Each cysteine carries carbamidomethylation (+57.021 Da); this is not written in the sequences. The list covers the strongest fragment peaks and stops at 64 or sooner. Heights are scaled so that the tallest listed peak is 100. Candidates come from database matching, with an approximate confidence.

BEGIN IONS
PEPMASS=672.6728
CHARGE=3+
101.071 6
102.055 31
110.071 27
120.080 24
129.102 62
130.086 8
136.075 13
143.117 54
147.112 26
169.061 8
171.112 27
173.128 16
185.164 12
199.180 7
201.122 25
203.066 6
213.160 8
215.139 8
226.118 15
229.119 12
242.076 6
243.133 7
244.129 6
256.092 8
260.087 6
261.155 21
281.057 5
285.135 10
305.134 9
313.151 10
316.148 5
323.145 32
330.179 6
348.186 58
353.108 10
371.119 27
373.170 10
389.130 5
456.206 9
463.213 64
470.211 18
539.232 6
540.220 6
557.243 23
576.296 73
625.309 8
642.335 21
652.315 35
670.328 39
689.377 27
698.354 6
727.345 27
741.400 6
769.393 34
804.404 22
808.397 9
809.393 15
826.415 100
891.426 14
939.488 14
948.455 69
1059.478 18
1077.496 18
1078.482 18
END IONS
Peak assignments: y1 at 147.11, y2 at 261.16, y3 at 348.19, y4 at 463.21, y5 at 576.30, y6 at 689.38, y7 at 804.40, y8 at 891.43, y9 at 948.46, y10 at 1077.50, b3 at 323.15, b4 at 470.21, b5 at 557.24, b6 at 670.33, b7 at 769.39, b8 at 826.42, y1-H2O at 129.10, y1-NH3 at 130.09, y2-NH3 at 244.13, y3-H2O at 330.18, y10-H2O at 1059.48, b2-NH3 at 169.06, b3-H2O at 305.13, b5-H2O at 539.23, b5-NH3 at 540.22, b6-H2O at 652.32, b8-H2O at 808.40, b8-NH3 at 809.39, a6 at 642.34, a7 at 741.40, internal GI-CO at 143.12, internal GI at 171.11, internal SL-CO at 173.13, internal LV-CO at 185.16, internal SL at 201.12, internal SD at 203.07, internal LV at 213.16, internal IE-CO at 215.14, internal DI at 229.12, internal GSD-H2O at 242.08, internal IE at 243.13, internal GSD at 260.09, internal HF at 285.14, internal SDI at 316.15, internal GSDI at 373.17, internal EGSD at 389.13, imm. E at 102.06, imm. H at 110.07, imm. F at 120.08
Interpretation: ANHFSLVGIEGSDILDSNK
Confidence: confident, 99%
Other candidates: none close
Mods: none
Formula: C87H138N24O31
Error: +0.3 ppm
Explained intensity: 86%
Source protein: Fimbrin (DASC09_036160, A0AAV5QNU2)
Protein positions: 483-501
Order taken from the database: A1-H3

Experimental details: The sample material stems from Saccharomycopsis capsularis. The sample: strain: CBS7262; material: cells; treatment: sporulation conditions; medium: YM agar; time: 24 days at 25°C. The protein sample was treated with trypsin for digestion. Run on Q Exactive. Where isotope peaks gave a fragment's charge, it was converted to its singly charged m/z.